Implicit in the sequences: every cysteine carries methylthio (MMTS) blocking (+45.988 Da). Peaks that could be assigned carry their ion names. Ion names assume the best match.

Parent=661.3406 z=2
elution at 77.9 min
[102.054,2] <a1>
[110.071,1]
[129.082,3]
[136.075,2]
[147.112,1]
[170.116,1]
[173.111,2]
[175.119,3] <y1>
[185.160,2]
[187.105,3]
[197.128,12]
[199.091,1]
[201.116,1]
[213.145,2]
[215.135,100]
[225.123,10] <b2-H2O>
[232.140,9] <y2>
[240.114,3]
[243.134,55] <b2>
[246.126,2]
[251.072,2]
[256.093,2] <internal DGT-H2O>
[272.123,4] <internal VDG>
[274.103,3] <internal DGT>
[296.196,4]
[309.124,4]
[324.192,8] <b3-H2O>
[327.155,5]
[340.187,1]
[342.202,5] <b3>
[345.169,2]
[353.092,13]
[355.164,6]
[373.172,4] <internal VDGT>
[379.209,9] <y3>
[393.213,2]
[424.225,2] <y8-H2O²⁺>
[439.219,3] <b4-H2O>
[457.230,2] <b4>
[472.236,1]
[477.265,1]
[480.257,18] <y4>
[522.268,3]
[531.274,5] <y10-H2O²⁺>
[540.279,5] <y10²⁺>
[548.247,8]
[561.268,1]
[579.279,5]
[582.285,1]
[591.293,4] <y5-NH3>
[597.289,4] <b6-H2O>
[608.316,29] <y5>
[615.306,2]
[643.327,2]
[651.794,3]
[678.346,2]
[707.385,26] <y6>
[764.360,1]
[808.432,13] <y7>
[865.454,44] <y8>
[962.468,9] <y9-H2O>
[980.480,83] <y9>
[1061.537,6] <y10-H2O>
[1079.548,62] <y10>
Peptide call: EIVDGTVQTFGR (prob. 99%)
Formula: C57H92N16O20; Calculated mass: 1320.6674 Da; Error: -0.6 ppm; Intensity explained: 67%; Cleavages seen: 10 of 11; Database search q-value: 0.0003; Precursor neutral mass: 1320.667 Da; Residues whose order the peaks leave open: E1-I2

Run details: The material is from Heligmosomoides polygyrus bakeri. The sample: material: excretory-secretory products; time: L4 stage (6 days post infection). Enzymatic digestion was performed using trypsin. Instrument of acquisition: LTQ Orbitrap Elite.